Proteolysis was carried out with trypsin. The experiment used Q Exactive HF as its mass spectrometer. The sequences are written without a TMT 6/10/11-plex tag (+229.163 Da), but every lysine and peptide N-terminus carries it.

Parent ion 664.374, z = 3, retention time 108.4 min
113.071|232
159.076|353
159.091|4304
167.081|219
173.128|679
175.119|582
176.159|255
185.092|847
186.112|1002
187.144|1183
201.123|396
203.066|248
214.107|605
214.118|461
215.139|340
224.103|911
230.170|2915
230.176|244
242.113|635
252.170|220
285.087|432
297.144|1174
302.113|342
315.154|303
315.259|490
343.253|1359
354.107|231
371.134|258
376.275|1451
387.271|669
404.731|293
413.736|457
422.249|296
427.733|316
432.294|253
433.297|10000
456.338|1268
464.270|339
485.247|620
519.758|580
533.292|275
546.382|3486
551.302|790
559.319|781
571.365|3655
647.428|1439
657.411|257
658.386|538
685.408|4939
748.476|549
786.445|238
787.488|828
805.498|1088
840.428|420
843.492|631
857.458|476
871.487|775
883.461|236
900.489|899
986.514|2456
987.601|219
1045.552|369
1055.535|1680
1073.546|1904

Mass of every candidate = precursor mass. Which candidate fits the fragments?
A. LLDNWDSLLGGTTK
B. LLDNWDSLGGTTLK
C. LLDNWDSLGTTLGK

Best fit: C
Matched b and y ion counts: 9 for A, 10 for B and 13 for C.

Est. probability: 0.99
Assigned peaks: 376.275 (y_1), 433.297 (y_2), 546.382 (y_3), 647.428 (y_4), 748.476 (y_5), 805.498 (y_6), 343.253 (b_1), 456.338 (b_2), 571.365 (b_3), 685.408 (b_4), 871.487 (b_5), 986.514 (b_6), 1073.546 (b_7), 787.488 (y_6-18), 987.601 (y_8-18), 1055.535 (b_7-18), 315.259 (a_1), 657.411 (a_4), 843.492 (a_5), 1045.552 (a_7), 159.076 (int GT), 173.128 (int SL-28), 187.144 (int TL-28), 201.123 (int SL), 203.066 (int DS), 215.139 (int TL), 302.113 (int WD), 159.091 (imm. W), 230.170 (tag ion)